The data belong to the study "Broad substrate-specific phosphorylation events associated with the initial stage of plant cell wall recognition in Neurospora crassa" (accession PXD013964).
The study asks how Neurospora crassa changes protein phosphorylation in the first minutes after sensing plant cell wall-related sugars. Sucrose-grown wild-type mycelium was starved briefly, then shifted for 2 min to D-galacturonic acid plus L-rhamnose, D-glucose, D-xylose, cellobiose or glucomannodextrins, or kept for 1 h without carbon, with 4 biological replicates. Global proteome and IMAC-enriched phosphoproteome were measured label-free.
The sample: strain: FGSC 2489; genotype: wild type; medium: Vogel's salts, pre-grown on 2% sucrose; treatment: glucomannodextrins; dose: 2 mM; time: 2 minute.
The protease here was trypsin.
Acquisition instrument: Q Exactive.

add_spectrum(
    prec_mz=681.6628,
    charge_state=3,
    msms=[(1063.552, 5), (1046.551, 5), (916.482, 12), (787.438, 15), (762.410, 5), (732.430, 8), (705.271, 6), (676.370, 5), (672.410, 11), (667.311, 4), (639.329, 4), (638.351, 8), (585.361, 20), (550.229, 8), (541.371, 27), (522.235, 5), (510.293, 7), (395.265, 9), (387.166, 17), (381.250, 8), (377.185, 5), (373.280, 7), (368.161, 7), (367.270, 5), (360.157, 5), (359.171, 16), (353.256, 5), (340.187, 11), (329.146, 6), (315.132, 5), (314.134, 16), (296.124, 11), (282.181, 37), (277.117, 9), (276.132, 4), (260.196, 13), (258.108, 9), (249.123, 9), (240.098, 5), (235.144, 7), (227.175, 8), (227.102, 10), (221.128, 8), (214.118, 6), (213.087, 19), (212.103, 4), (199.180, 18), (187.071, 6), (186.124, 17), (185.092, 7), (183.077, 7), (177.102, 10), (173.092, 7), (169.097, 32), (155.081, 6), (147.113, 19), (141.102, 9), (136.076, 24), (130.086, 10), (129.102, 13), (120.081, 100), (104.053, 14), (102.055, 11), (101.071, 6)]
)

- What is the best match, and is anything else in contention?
  EAGFYVPDTFEDMPALLK
How sure: confident

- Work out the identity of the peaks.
  imm F = 120.081, internal-PAL = 282.181, internal-PA = 169.097, y5 = 541.371, imm Y = 136.076, internal-PD = 213.087, y1 = 147.113, internal-LL-28 = 199.180, b4-18 = 387.166, internal-PDT = 314.134, y7 = 787.438, imm M = 104.053, y2 = 260.196, y1-18 = 129.102, y8 = 916.482, y6 = 672.410, a1 = 102.055, internal-PDT-18 = 296.124, y1-17 = 130.086, internal-TF = 249.123, internal-FE = 277.117, internal-PA-28 = 141.102, internal-PALL = 395.265, b3 = 258.108, internal-LL = 227.175, internal-TF-28 = 221.128, b5-18 = 550.229, b2-18 = 183.077, internal-PD-28 = 185.092, internal-GFY = 368.161, y3 = 373.280, a2 = 173.092, internal-PDTFED = 705.271, b3-18 = 240.098, y9 = 1063.552, internal-AGF = 276.132, b6 = 667.311

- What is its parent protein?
  Probable ATP-citrate synthase subunit 1 (B14D6.310, Q8X097), residues 337 to 354.